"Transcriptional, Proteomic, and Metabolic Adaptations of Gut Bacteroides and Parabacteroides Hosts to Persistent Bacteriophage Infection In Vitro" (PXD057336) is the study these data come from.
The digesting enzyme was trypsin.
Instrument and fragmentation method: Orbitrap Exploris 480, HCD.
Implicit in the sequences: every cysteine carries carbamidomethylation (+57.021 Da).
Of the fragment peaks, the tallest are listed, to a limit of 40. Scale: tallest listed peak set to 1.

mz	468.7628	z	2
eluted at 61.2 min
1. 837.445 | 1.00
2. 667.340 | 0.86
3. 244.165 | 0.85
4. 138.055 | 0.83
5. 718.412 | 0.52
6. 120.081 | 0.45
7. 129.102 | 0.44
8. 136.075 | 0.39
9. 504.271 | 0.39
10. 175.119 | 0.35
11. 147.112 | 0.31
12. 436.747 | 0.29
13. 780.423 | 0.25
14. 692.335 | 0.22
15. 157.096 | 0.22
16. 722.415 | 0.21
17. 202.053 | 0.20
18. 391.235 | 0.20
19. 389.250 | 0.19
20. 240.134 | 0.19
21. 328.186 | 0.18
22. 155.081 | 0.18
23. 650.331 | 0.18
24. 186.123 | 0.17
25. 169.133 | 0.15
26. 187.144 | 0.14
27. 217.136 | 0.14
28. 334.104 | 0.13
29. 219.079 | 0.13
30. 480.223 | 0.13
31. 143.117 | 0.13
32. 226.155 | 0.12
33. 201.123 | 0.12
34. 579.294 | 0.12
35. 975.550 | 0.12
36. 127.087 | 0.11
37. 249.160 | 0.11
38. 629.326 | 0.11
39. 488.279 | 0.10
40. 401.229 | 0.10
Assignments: y1 at 175.119, y3 at 389.250, y4 at 504.271, y5 at 667.340, y6 at 780.423, y7 at 837.445, b2 at 157.096, a2 at 129.102, imm(Y) at 136.075
Shortlist:
1. VGLYDTLR: 99%
Mass error: +3.6 ppm
Backbone bonds with an ion: 6 of 7
Residues whose order the peaks leave open: T6-L7